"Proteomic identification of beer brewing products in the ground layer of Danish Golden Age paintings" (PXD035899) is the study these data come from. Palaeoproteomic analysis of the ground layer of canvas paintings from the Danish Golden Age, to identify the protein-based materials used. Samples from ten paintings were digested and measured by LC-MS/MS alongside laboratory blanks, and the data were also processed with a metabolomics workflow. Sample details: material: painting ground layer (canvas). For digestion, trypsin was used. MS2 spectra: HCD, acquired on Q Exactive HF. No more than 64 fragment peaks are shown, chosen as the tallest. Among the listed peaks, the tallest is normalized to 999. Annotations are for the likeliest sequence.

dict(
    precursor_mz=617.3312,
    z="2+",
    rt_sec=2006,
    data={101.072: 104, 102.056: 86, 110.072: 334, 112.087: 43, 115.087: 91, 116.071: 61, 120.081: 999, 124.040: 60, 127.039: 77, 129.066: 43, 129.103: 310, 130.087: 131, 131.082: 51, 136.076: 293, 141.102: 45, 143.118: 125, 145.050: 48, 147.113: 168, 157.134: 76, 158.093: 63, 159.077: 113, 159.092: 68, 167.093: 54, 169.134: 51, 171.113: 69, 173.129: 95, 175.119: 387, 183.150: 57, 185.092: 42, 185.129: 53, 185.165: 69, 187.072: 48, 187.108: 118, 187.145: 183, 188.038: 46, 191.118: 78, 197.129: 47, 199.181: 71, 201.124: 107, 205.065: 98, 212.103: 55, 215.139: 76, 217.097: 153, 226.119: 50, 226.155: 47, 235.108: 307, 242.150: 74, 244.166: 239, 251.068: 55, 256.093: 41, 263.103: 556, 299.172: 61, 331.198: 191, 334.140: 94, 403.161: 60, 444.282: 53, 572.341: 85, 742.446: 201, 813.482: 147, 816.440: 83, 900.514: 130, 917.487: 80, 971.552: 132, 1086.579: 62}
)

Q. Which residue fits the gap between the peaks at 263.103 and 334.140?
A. Between the peaks lies a gap of 71.037, matching alanine (A), for which the residue mass is 71.037.

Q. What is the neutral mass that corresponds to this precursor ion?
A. From (m/z − 1.00728) × 2 we get 1232.648 Da.

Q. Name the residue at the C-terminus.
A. Lysine [K].

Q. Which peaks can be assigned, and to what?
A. {"147.113": "y1", "244.166": "y2", "331.198": "y3", "444.282": "y4", "572.341": "y5", "742.446": "y7", "813.482": "y8", "900.514": "y9", "971.552": "y10", "1086.579": "y11", "263.103": "b2", "334.140": "b3", "129.103": "y1-H2O", "130.087": "y1-NH3", "226.155": "y2-H2O", "403.161": "b4-H2O", "235.108": "a2", "129.066": "int(AG)", "131.082": "int(AS-CO)", "143.118": "int(GI-CO)", "159.077": "int(AS)", "171.113": "int(GI)", "173.129": "int(LS-CO)", "185.092": "int(SP)", "187.072": "int(DA)", "201.124": "int(LS)", "242.150": "int(IQ)", "299.172": "int(GIQ)", "101.072": "immonium Q", "120.081": "immonium F"}

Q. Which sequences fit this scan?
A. FDASAGIQLSPK
Posterior probability: 99%

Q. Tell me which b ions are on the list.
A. b2 and b3.